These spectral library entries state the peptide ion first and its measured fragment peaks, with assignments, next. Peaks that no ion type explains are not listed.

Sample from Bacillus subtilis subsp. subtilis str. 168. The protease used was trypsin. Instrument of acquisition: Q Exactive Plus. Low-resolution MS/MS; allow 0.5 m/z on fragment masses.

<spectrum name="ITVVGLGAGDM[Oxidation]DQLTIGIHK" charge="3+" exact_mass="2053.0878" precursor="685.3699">
<mz>214.98 296.20 314.09 413.29 454.40 512.86 565.24 566.25 583.38 586.55 614.32 622.48 640.25 644.10 708.05 711.28 736.63 768.44 793.14 821.39 871.04 911.49 920.39 971.17 1343.62</mz>
<intensity>3 6 3 4 6 3 10 3 8 5 19 5 5 10 21 4 100 3 27 80 40 3 46 8 1</intensity>
<ann>"b2" "b3-18" "b3" "b4" "y4" "y9^2" "b6-18" "b6-18 isotope" "b6" "y10^2" "y18^3" "b7-18" "b7" "y11^2" "y13^2" "b8" "y14^2" "b9" "y15^2" "y16^2" "y17^2" "y18-18^2" "y18^2" "y19^2" "y12"</ann>
</spectrum>
Match probability: 0.99

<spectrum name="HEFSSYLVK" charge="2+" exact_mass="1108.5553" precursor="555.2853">
<mz>239.24 246.28 249.16 267.06 396.36 570.34 696.45 697.55 733.37 751.33 825.66 843.60 844.63 846.50 864.49 865.56 945.74 954.66 963.59 964.55 972.68 973.63</mz>
<intensity>13 8 33 36 31 7 21 11 4 30 5 100 37 9 40 19 9 8 29 11 53 21</intensity>
<ann>"a2" "y2" "b2-18" "b2" "b3-18" "b5-18" "y6" "y6 isotope" "b6-18" "b6" "y7-18" "y7" "y7 isotope" "b7-18" "b7" "b7 isotope" "b8-18" "y8-18" "b8" "b8 isotope" "y8" "y8 isotope"</ann>
</spectrum>
Match probability: 0.99